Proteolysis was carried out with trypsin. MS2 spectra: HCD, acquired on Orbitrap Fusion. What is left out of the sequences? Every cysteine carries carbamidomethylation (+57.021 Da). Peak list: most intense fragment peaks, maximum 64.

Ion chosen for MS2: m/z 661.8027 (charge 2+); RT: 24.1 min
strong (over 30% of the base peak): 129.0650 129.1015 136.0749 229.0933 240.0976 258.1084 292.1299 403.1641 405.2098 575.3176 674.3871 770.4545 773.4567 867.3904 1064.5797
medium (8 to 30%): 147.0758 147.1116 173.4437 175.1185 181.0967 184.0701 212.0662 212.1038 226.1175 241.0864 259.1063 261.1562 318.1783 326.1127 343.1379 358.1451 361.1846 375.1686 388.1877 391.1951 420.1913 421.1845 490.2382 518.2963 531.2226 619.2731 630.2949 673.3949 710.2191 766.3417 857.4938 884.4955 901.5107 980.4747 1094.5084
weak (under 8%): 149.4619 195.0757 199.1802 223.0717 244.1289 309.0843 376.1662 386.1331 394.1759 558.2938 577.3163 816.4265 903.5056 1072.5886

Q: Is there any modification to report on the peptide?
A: None to report.

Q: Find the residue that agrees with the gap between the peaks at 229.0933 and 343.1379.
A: The distance between the peaks is 114.0446, which fits the residue mass of asparagine (N), 114.0429.

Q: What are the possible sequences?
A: NNNLTFEEADR
P(correct): 99%
Alternatives: -

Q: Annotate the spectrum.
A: 175.1185 is y1 | 212.0662 is b2-NH3 | 229.0933 is b2 | 326.1127 is b3-NH3 | 343.1379 is b3 | 361.1846 is y3 | 619.2731 is y5 | 766.3417 is y6 | 867.3904 is y7 | 980.4747 is y8 | 1094.5084 is y9
Looks chimeric with: EQYQVVGISGNK (2+, m/z 661.34): 258.1084 is b2 | 261.1562 is y2 | 318.1783 is y3 | 405.2098 is y4 | 518.2963 is y5 | 575.3176 is y6 | 674.3871 is y7 | 773.4567 is y8 | 901.5107 is y9 | 1064.5797 is y10